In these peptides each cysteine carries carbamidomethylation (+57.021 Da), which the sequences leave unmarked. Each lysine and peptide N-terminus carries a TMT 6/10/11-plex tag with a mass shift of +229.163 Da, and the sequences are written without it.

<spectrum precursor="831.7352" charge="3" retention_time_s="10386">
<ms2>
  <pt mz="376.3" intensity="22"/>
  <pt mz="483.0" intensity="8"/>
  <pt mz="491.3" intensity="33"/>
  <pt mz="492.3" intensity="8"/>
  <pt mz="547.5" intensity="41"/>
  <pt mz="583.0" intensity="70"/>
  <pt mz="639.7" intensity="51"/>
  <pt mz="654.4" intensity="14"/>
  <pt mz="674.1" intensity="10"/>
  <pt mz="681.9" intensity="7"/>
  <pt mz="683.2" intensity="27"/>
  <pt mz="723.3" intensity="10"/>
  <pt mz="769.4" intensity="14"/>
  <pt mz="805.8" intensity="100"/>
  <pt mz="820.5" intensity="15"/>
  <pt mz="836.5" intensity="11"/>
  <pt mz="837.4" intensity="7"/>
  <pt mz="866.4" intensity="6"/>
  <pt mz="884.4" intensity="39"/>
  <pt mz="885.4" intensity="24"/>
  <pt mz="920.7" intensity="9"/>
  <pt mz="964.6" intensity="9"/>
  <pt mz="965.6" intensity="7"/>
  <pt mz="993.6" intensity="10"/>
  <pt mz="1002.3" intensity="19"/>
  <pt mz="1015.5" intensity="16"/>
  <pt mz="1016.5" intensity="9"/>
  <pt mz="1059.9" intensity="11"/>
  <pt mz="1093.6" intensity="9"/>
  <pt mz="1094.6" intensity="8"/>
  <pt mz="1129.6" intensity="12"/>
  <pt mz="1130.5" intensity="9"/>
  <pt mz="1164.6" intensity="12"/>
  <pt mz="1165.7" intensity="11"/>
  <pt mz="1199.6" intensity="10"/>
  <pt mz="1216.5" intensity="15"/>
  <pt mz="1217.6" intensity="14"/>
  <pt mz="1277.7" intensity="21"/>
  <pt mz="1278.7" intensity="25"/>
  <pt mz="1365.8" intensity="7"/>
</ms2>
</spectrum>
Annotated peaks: 376.3 -> y1 +K; 491.3 -> y2 +D; 654.4 -> y3 +Y; 769.4 -> y4 +D; 884.4 -> y5 +D; 1015.5 -> y6 +M; 1129.6 -> y7 +N; 1216.5 -> y8 +S; 993.6 -> y15++; 723.3 -> b4; 836.5 -> b5 +L; 964.6 -> b6 +Q; 483.0 -> b6++; 1093.6 -> b7 +E; 547.5 -> b7++; 1164.6 -> b8 +A; 583.0 -> b8++; 1277.7 -> b9 +L; 639.7 -> b9++; 683.2 -> b10++ +S; 805.8 -> b12++ +NM; 920.7 -> b14++ +DD; 1002.3 -> b15++ +Y; 1059.9 -> b16++ +D; 866.4 -> y5-H2O; 1199.6 -> y8-NH3; 820.5 -> y12-H2O++; 674.1 -> b10-H2O++; 492.3 -> y2 isotope; 837.4 -> b5 isotope; 885.4 -> y5 isotope; 965.6 -> b6 isotope; 1016.5 -> y6 isotope; 1094.6 -> b7 isotope; 1130.5 -> y7 isotope; 1165.7 -> b8 isotope; 1217.6 -> y8 isotope
Top candidate: DYNTLQEALSNMDDYDK 0.99
Theoretical neutral mass: 2492.1783 Da
Precursor mass error: +2.2 ppm
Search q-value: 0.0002

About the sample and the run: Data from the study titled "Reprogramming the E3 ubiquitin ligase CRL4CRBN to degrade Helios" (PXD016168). Sample from Homo sapiens. The sample: run type: fraction series; strain: Jurkat; material: cells; health: T-cell acute lymphoblastic leukemia cell line; time: 4 hours; tmt channels: vehicle (DMSO) x3, ALV1 1 µM, ALV2 1 µM; fraction: 9. Enzyme used for proteolysis: trypsin. The instrument in this experiment was Orbitrap Fusion Lumos; ions were fragmented by CID. The fragment scans are low resolution (about ±0.5 m/z).